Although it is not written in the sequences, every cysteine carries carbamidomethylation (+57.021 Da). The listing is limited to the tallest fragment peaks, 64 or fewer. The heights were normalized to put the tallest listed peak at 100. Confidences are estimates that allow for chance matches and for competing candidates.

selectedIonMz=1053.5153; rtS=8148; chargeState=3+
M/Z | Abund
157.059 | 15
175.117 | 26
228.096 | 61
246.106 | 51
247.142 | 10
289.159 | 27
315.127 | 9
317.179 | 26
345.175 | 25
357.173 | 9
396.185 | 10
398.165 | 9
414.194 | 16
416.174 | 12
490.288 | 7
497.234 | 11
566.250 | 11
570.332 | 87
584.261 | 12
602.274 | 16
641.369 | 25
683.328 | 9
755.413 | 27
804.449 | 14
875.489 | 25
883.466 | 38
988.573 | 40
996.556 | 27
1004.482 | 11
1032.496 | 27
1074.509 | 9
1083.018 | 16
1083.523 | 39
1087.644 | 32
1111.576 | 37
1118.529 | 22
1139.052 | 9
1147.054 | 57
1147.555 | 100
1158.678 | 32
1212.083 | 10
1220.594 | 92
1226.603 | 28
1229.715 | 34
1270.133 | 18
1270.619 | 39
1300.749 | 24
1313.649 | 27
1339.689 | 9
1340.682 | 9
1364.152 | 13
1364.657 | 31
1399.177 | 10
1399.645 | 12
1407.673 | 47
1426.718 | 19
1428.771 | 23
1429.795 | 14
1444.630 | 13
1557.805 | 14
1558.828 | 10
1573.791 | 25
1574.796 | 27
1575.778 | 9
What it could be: no peptide assigned

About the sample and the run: Digest: trypsin. Spectra from Q Exactive.